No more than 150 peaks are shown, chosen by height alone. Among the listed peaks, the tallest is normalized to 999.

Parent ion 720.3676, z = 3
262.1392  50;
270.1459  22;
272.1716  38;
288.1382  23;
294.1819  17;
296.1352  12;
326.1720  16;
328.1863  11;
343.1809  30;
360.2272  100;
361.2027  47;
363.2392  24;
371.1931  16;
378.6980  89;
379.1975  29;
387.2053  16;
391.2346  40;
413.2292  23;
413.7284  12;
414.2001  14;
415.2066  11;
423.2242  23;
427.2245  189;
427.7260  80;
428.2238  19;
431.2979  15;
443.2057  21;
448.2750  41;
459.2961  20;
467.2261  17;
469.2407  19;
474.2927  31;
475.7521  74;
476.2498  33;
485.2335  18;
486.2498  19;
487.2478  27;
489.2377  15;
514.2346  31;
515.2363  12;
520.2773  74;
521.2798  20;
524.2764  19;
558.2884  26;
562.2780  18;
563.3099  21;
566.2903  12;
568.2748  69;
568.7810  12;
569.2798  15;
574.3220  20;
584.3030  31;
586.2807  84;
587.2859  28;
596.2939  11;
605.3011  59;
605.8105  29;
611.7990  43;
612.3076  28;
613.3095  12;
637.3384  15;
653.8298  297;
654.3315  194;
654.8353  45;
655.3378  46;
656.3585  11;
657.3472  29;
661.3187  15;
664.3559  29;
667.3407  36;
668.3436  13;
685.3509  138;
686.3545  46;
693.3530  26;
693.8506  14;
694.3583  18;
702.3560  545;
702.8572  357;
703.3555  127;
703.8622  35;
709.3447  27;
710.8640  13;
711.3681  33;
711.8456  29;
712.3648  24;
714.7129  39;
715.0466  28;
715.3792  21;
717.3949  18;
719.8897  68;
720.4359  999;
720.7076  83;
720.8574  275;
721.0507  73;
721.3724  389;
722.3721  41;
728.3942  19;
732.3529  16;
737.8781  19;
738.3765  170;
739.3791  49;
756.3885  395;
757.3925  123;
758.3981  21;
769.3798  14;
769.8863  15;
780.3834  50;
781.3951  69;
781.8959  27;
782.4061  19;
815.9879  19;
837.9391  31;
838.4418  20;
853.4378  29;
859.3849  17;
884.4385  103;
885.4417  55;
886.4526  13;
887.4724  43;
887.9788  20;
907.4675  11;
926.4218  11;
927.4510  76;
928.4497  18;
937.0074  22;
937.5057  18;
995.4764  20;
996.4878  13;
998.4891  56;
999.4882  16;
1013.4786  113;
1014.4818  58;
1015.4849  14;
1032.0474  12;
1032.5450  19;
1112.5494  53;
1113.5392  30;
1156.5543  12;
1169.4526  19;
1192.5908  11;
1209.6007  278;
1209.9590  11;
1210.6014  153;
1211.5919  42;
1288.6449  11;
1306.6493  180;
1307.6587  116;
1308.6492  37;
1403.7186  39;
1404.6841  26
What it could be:
- TPATGSAVAPPPVEYGTDSITK | 95%
Modifications: none
Molecular formula: C95H151N23O34
Theoretical neutral mass: 2158.0794 Da
Intensity explained: 51%
Protein's organism: Myxococcus xanthus
Measured neutral mass: 2158.081 Da
Peak annotations:
270.1459 b3
294.1819 int PPV
326.1720 int PVE
371.1931 b4
391.2346 int PPPV
414.2001 int PATGS
423.2242 int PPVE
448.2750 y4
485.2335 int PATGSA
489.2377 int PVEY
520.2773 int PPPVE
521.2798 int PPPVE iso1
558.2884 a7
563.3099 y5
568.2748 b7-H2O
569.2798 b7-H2O iso1
586.2807 b7
587.2859 b7 iso1
596.2939 y11-H2O^2
605.3011 y11^2
653.8298 y12^2
654.3315 y20^3
664.3559 y6
667.3407 b8-H2O
668.3436 b8-H2O iso1
685.3509 b8
686.3545 b8 iso1
693.3530 y13-H2O^2
693.8506 y13-H2O^2 iso1
694.3583 y13-H2O^2 iso2
702.3560 y13^2
702.8572 y13^2 iso1
703.3555 y13^2 iso2
703.8622 y13^2 iso3
728.3942 a9
737.8781 y14^2
738.3765 b9-H2O
739.3791 b9-H2O iso1
756.3885 b9
757.3925 b9 iso1
758.3981 b9 iso2
853.4378 b10
884.4385 y8
885.4417 y8 iso1
886.4526 y8 iso2
995.4764 y9-H2O
996.4878 y9-H2O iso1
1013.4786 y9
1014.4818 y9 iso1
1015.4849 y9 iso2
1112.5494 y10
1192.5908 y11-NH3
1209.6007 y11
1210.6014 y11 iso1
1288.6449 y12-H2O
1306.6493 y12
1307.6587 y12 iso1
1403.7186 y13

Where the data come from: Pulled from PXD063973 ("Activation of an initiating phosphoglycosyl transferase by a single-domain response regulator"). The sample was prepared from Myxococcus xanthus DK 1622. The sample: strain: DK1622 background; material: cells. The proteins underwent trypsin digestion. Instrument: Orbitrap Exploris 480, HCD.